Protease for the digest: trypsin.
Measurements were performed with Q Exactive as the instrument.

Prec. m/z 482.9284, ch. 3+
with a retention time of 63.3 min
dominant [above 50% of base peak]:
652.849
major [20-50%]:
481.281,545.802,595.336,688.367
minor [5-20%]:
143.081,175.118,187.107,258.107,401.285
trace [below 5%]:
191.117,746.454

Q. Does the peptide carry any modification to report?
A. No, there is none to report.

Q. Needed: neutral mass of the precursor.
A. 1445.763 Da = 3 × (m/z − 1.00728).

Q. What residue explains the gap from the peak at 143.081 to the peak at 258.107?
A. Measured gap 115.026 versus residue mass 115.027: a match to aspartate (D).

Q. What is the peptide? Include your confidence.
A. AADVEAAFRDLLR
Estimated confidence: confident

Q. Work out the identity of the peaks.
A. 143.081 b2 | 175.118 y1 | 258.107 b3 | 401.285 y3 | 481.281 y8++ | 545.802 y9++ | 595.336 y10++ | 652.849 y11++ | 688.367 y12++

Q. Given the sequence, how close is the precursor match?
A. The m/z should be 482.9282 in theory, so the error is +0.5 ppm.

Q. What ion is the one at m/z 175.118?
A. At m/z 175.118: y1, corresponding to the last residue (R), charge 1+.